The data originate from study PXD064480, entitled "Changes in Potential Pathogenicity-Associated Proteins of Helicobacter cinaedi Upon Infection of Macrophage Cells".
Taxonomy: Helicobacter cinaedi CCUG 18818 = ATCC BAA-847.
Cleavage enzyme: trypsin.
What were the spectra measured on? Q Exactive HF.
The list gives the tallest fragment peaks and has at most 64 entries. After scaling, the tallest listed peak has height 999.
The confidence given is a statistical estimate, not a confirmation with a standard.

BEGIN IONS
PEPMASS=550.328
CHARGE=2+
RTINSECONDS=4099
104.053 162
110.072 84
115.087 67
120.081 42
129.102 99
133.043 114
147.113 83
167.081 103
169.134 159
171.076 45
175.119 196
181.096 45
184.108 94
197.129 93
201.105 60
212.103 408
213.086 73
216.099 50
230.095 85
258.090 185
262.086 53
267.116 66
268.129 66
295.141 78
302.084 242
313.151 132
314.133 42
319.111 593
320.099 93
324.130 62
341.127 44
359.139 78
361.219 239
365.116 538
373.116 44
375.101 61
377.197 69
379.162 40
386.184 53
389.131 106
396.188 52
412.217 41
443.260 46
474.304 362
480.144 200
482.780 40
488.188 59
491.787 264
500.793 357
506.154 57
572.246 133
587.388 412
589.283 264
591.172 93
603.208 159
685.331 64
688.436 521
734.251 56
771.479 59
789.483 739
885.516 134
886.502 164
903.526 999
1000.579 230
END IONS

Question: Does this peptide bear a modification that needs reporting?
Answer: No.

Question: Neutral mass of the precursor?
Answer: First m/z − 1.00728, then × 2: 1098.641 Da.

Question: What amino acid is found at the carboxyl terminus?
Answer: R, arginine.

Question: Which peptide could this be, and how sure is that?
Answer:
1) VPNTTLISVR	0.99

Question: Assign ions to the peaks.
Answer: 175.119 is y1, 361.219 is y3, 474.304 is y4, 587.388 is y5, 688.436 is y6, 789.483 is y7, 903.526 is y8, 1000.579 is y9, 500.793 is y9(2+), 197.129 is b2, 412.217 is b4, 771.479 is y7-18, 885.516 is y8-18, 886.502 is y8-17, 443.260 is y8-18(2+), 491.787 is y9-18(2+), 169.134 is a2, 184.108 is internal-PN-28, 212.103 is internal-PN, 216.099 is internal-NT, 295.141 is internal-PNT-18, 313.151 is internal-PNT

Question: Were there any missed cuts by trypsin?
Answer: The peptide contains none.